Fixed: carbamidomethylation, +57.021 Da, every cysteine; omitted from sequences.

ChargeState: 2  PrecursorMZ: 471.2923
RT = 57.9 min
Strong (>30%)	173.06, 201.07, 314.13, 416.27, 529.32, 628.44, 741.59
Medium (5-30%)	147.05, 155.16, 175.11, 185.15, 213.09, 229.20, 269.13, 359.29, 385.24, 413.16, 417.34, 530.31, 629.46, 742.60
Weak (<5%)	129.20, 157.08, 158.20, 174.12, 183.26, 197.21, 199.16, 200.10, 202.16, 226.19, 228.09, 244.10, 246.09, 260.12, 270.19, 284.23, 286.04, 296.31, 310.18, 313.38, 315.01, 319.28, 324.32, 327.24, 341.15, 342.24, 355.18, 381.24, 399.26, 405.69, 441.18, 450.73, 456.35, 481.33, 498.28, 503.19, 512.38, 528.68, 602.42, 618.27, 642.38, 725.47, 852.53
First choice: AELVLGLAR (99%)
Elemental formula: C42H76N12O12 | Matched intensity: 78% | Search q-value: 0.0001
Identified fragments: {"175.11": "y1", "246.09": "y2", "359.29": "y3", "416.27": "y4", "529.32": "y5", "628.44": "y6", "741.59": "y7", "201.07": "b2", "314.13": "b3", "413.16": "b4", "157.08": "y1-H2O", "228.09": "y2-H2O", "229.20": "y2-NH3", "399.26": "y4-NH3", "512.38": "y5-NH3", "852.53": "y8-H2O", "173.06": "a2", "385.24": "a4", "498.28": "a5", "417.34": "y4 iso1", "530.31": "y5 iso1", "629.46": "y6 iso1", "742.60": "y7 iso1"}

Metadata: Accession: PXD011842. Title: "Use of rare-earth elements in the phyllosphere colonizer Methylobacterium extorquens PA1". Organism(s): Methylorubrum extorquens PA1. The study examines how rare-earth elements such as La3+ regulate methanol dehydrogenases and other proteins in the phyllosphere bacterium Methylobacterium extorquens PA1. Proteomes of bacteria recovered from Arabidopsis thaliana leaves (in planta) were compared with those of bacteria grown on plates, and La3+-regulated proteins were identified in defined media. Experimental condition: strain: PA1; material: bacterial cells. The digesting enzyme was trypsin. Data were collected with HCD fragmentation on Orbitrap Fusion. Fragment tolerance: 0.5 m/z.